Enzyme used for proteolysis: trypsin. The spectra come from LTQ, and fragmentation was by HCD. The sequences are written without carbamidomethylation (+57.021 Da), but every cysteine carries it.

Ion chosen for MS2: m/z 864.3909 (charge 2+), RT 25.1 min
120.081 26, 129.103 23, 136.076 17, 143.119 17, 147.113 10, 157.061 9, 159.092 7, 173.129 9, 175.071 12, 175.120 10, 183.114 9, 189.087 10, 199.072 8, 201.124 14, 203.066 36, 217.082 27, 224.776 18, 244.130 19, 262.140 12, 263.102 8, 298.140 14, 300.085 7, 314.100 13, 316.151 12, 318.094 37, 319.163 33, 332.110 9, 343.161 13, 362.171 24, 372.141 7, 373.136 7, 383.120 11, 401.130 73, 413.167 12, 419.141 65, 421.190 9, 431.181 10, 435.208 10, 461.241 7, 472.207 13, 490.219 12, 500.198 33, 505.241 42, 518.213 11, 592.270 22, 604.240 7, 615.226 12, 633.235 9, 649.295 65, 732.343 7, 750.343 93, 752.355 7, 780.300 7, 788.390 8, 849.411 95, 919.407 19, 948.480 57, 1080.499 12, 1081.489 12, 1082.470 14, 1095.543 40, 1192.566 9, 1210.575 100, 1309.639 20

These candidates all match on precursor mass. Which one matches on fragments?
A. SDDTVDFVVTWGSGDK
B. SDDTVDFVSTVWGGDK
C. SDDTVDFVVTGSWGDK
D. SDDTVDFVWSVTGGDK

SDDTVDFVVTGSWGDK (C).

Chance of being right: 0.99
Fragment matches:
immonium F 120.081
y1-18 129.103
y1 147.113
immonium W 159.092
int(TV-28) 173.129
a2 175.071
int(TV-18) 183.114
int(DT-28) 189.087
int(DT-18) 199.072
int(TV) 201.124
b2 203.066
int(DT) 217.082
y2-18 244.130
y2 262.140
int(DF) 263.102
int(DTV-18) 298.140
b3-18 300.085
int(DDT-18) 314.100
int(DTV) 316.151
b3 318.094
y3 319.163
int(DDT) 332.110
int(VDF) 362.171
b4-18 401.130
b4 419.141
int(DDTV) 431.181
int(VDFV) 461.241
a5 490.219
b5-18 500.198
y4 505.241
b5 518.213
y5 592.270
b6-18 615.226
b6 633.235
y6 649.295
y7 750.343
b7 780.300
y8 849.411
y9 948.480
y10 1095.543
y11-18 1192.566
y11 1210.575
y12 1309.639